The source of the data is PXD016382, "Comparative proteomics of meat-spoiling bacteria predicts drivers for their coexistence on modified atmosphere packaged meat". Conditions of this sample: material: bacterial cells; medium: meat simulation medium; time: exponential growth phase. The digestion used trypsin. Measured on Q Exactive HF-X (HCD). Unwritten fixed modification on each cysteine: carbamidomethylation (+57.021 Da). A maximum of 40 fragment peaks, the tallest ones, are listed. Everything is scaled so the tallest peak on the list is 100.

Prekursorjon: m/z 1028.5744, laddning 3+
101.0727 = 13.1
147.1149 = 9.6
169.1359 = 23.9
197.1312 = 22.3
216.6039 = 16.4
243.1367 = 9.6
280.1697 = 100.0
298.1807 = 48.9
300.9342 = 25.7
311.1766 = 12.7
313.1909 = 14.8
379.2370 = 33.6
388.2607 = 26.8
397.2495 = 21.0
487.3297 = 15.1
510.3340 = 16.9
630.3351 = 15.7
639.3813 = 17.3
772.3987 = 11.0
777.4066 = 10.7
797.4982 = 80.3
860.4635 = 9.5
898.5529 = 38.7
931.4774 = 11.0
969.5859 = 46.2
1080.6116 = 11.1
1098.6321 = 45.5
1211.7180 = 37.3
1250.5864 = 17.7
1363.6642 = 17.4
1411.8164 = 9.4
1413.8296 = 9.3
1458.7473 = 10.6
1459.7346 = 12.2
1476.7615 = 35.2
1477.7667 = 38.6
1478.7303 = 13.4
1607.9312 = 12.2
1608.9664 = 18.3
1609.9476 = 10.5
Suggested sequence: VGMTQIFTAN(+0.98)GELIPVTVIEATPNVVLQK (95%)
Modifications: deamidation on N10 | Calculated monoisotopic mass: 3082.6624 Da | Error: +12.6 ppm | Matched intensity: 82% | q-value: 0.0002 | Protein's organism: Brochothrix thermosphacta | Neutral mass: 3082.701 Da | Order taken from the database: V1-I6, T8-E12, P15-V18, P23-V25, L27-Q28
Peak annotations: internal PVT-H2O at 280.1697; y7+ at 797.4982; internal PVT at 298.1807; y9+ at 969.5859; y10+ at 1098.6321; y8+ at 898.5529; b14+ iso1 at 1477.7667; y11+ at 1211.7180; b14+ at 1476.7615; y3+ at 388.2607; internal PV-CO at 169.1359; internal PV at 197.1312; internal PVTV at 397.2495; b12+ at 1250.5864; b13+ at 1363.6642; internal PVTVIE at 639.3813; internal PVTVI at 510.3340; b6+ at 630.3351; y4+ at 487.3297; internal NVV at 313.1909; Imm-Q at 101.0727; internal PNV at 311.1766; b14-NH3+ at 1459.7346; y10-H2O+ at 1080.6116; b9-H2O+ at 931.4774; b7+ at 777.4066; b14-H2O+ at 1458.7473; internal EL at 243.1367; y1+ at 147.1149